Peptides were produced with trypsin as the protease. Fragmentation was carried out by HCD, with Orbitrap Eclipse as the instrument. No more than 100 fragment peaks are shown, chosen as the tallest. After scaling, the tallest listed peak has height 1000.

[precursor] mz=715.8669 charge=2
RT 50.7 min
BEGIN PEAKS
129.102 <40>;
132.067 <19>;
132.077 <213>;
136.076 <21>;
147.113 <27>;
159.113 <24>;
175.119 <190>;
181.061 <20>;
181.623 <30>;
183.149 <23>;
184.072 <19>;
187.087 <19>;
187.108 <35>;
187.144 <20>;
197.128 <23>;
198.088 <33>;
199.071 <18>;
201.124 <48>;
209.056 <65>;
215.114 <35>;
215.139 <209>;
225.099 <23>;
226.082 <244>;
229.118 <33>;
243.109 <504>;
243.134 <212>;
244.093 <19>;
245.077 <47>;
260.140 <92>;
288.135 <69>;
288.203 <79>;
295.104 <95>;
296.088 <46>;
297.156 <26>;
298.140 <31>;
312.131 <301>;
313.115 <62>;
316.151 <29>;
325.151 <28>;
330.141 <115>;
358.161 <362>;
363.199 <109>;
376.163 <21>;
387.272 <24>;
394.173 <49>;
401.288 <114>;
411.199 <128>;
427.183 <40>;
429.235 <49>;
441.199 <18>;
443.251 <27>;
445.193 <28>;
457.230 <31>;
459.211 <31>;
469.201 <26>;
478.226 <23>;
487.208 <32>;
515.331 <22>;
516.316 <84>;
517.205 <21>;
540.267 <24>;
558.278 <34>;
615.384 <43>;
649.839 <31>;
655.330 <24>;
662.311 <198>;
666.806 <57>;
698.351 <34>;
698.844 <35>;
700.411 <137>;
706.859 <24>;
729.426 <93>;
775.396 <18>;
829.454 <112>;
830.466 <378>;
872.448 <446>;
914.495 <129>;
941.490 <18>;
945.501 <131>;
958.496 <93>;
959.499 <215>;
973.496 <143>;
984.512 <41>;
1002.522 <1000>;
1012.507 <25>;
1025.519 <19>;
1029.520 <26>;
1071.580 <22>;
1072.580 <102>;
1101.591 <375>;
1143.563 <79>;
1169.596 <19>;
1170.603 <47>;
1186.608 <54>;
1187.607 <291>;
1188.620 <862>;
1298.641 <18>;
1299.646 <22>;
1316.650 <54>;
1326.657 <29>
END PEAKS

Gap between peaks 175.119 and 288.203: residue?
The distance between the peaks is 113.084, which fits the residue mass of leucine or isoleucine (L/I), 113.084.

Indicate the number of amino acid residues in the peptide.
Residue count: 13.

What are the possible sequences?
#1 NQSVGDTNVDLIR | high

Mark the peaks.
y1+ +R	175.119
y2+ +I	288.203
y3+ +L	401.288
y4+ +D	516.316
y5+ +V	615.384
y6+ +N	729.426
y7+ +T	830.466
y8+ +D	945.501
y9+ +G	1002.522
y10+ +V	1101.591
y11+ +S	1188.620
b2+ +NQ	243.109
b3+ +S	330.141
y9-H2O+	984.512
y11-H2O+	1170.603
y12-NH3+	1299.646
y12-H2O++	649.839
b2-H2O+	225.099
b2-NH3+	226.082
b3-H2O+	312.131
b3-NH3+	313.115
b4-H2O+	411.199
b5-NH3+	469.201
a2+	215.114
prec-H2O++	706.859
int. SV-CO	159.113
int. SV	187.108
int. DL-CO	201.124
int. DL	229.118
Probable second peptide in the scan: IEDLEEGQQVIR [z=2] - b2+ 243.134, b3+ 358.161, y3+ 387.272, y4+ 515.331, y6+ 700.411, y7+ 829.454, y8+ 958.496, y9+ 1071.580, y10+ 1186.608